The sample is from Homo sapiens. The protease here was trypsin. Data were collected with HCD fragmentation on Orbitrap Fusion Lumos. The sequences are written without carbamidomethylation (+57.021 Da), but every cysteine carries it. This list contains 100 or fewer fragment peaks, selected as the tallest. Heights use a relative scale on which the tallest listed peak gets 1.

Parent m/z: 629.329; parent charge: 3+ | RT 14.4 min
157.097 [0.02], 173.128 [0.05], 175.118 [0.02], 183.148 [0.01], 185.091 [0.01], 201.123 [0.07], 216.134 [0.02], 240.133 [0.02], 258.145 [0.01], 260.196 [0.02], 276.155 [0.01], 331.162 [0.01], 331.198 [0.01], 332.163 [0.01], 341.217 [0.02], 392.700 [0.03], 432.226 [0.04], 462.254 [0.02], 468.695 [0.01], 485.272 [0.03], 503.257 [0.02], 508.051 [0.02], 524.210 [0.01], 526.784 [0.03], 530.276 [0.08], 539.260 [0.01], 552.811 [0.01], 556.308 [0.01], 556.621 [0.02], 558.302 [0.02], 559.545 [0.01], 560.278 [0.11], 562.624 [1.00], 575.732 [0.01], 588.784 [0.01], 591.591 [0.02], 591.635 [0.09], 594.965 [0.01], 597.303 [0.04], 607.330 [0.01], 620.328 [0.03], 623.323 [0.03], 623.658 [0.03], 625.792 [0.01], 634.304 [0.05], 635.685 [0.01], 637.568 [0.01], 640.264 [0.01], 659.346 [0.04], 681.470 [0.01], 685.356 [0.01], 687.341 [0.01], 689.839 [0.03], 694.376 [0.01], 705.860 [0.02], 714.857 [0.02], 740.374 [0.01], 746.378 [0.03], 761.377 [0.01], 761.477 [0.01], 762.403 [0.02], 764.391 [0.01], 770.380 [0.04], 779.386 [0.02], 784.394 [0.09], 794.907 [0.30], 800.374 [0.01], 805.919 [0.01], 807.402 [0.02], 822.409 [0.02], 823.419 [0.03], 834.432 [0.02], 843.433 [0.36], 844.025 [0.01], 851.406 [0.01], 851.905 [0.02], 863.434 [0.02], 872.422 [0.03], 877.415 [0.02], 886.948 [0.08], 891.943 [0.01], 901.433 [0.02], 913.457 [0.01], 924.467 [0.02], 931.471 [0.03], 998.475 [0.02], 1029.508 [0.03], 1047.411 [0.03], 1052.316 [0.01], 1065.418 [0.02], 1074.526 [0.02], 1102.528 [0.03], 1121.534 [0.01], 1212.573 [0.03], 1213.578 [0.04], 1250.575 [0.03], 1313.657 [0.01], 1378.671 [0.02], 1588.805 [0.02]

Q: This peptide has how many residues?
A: 17 residues.

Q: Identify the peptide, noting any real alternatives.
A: ISPPIKEEETKGDSVEK
Assignment confidence: secure, 99%

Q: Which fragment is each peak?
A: a2 173.128, b2 201.123, y2-H2O 258.145, y2 276.155, y8++ 432.226, y4 462.254, y14+++ 530.276, y15+++ 562.624, y16+++ 591.635, precursor-H2O+++ 623.323, precursor-NH3+++ 623.658, y11++ 625.792, y6 634.304, y12++ 689.839, internal-PPIKEE 694.376, y13++ 746.378, y7 762.403, y14++ 794.907, b15++ 805.919, y15-H2O++ 834.432, y15++ 843.433, y16++ 886.948, y10 1121.534, y11 1250.575, y12 1378.671, y14 1588.805